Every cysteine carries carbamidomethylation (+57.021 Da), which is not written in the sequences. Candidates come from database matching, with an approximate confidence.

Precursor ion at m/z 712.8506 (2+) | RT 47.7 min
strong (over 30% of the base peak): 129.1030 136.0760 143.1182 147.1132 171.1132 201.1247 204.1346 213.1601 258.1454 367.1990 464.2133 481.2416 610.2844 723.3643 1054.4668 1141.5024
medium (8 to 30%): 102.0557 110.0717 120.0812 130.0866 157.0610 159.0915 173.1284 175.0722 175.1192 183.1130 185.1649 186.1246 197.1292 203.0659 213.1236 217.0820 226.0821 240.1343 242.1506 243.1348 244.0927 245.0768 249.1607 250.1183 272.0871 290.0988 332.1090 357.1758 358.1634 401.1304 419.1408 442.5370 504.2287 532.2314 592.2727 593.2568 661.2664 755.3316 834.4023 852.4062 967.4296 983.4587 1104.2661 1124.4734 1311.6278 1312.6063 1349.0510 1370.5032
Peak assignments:
147.1132: y1
204.1346: y2
367.1990: y3
481.2416: y4
610.2844: y5
723.3643: y6
852.4062: y7
967.4296: y8
1054.4668: y9
1141.5024: y10
171.1132: b2
129.1030: y1-H2O
130.0866: y1-NH3
186.1246: y2-H2O
464.2133: y4-NH3
592.2727: y5-H2O
593.2568: y5-NH3
834.4023: y7-H2O
1124.4734: y10-NH3
143.1182: a2
157.0610: internal-SS-H2O
173.1284: internal-IS-CO
175.0722: internal-SS
183.1130: internal-IS-H2O
201.1247: internal-IS
203.0659: internal-SD
217.0820: internal-DE-CO
226.0821: internal-EN-H2O
240.1343: internal-GIS-H2O
243.1348: internal-EL
244.0927: internal-EN
245.0768: internal-DE
258.1454: internal-GIS
272.0871: internal-SSD-H2O
290.0988: internal-SSD
332.1090: internal-SDE
357.1758: internal-LEN
358.1634: internal-DEL
419.1408: internal-SSDE
102.0557: E immonium
136.0760: Y immonium
Peptide call: IGISSDELENYGK
ID confidence: firm
Formula: C61H97N15O24; Intensity explained: 81%; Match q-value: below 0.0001; Observed mass: 1423.687 Da

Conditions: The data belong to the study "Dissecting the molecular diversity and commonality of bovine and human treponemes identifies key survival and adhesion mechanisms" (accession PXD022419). The sample: material: cell pellet. Digestion of the proteins employed trypsin. The spectra were recorded on Q Exactive.